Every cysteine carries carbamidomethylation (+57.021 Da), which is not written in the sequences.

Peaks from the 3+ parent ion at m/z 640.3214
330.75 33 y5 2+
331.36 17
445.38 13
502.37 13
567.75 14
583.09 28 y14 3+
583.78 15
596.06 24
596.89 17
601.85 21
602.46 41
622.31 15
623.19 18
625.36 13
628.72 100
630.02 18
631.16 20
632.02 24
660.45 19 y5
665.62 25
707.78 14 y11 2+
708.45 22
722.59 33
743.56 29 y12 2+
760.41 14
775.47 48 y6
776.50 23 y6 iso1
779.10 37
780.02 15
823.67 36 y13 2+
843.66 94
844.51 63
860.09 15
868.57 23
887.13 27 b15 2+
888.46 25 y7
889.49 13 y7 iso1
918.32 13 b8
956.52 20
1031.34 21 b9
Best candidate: N[+0.9840]GTCAHEFIIDLRPFK
Confidence in the match: 90%
Formula: C86H131N23O25S
Calculated monoisotopic mass: 1917.9407 Da
Mass error: +0.9 ppm
Taxon: Ceratopteris richardii
Residues the ladder does not order: N1-G2, H6-F8, L12-F15

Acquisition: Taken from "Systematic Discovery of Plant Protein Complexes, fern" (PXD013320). In terms of species, the sample is from Ceratopteris richardii. Sample conditions: run type: fraction series; material: frond extract; extract: native extract, size exclusion chromatography. Digest: trypsin. MS used: Orbitrap Fusion. The fragment scans are low resolution (about ±0.5 m/z).